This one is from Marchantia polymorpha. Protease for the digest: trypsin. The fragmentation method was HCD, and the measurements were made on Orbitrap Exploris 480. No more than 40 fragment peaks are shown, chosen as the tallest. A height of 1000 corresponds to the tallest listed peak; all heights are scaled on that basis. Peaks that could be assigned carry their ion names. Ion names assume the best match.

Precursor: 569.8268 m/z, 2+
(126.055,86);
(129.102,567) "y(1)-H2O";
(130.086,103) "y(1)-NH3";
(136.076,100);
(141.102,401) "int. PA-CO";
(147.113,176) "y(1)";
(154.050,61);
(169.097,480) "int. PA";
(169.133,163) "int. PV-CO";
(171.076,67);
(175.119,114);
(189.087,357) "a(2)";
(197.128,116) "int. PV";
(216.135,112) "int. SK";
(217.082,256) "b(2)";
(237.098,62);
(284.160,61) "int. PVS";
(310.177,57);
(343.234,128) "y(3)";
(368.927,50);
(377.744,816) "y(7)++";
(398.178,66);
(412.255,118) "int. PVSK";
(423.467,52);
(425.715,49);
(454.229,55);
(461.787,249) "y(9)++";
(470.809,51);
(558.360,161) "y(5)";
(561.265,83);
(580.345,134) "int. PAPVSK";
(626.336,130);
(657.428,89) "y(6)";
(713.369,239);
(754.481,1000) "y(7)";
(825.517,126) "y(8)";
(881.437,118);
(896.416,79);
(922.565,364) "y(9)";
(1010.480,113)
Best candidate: SEPAPVSKPVK (secure, 99%)
Modifications: none | Formula: C51H87N13O16 | Precursor mass error: -0.3 ppm | Backbone bonds with an ion: 7 of 10 | Organism: Marchantia polymorpha | Neutral mass: 1137.639 Da | Specificity: one end was not made by the enzyme